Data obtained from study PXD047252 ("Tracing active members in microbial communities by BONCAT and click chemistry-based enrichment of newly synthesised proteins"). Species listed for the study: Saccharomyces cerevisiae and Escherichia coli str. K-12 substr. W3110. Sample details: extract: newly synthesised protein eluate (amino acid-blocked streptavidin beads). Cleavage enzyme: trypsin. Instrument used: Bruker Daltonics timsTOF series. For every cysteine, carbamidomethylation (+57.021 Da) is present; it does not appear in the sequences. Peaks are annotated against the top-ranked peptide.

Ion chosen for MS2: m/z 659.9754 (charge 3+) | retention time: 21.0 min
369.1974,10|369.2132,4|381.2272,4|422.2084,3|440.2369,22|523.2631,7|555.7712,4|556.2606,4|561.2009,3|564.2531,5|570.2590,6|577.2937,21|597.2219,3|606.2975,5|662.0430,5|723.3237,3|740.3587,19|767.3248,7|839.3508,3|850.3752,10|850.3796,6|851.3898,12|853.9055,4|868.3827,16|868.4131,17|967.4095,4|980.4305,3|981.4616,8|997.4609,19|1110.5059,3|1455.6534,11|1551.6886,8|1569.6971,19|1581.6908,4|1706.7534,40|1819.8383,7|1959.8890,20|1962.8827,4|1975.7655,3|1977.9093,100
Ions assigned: 369.1974 -> y3, 440.2369 -> y4, 577.2937 -> y5, 740.3587 -> y6, 868.4131 -> y7, 997.4609 -> y8, 555.7712 -> y9++, 606.2975 -> y10++, 1455.6534 -> y12, 1569.6971 -> y13, 1706.7534 -> y14, 1819.8383 -> y15, 523.2631 -> b5, 767.3248 -> b7, 868.3827 -> b8, 981.4616 -> b9, 1110.5059 -> b10, 723.3237 -> y6-NH3, 851.3898 -> y7-NH3, 980.4305 -> y8-NH3, 1551.6886 -> y13-H2O, 850.3752 -> b8-H2O, 1977.9093 -> parent
Shortlist:
1. TGIHNEDTIEQYHAHGR (99%)
Modified residues: none
Molecular formula: C83H124N28O29
Mass error: -2.3 ppm
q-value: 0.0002
Protein match: Argininosuccinate synthase (argG, Q8X9M0)
Protein's organism: Escherichia coli
Observed mass: 1976.904 Da
Specificity: one end was not made by the enzyme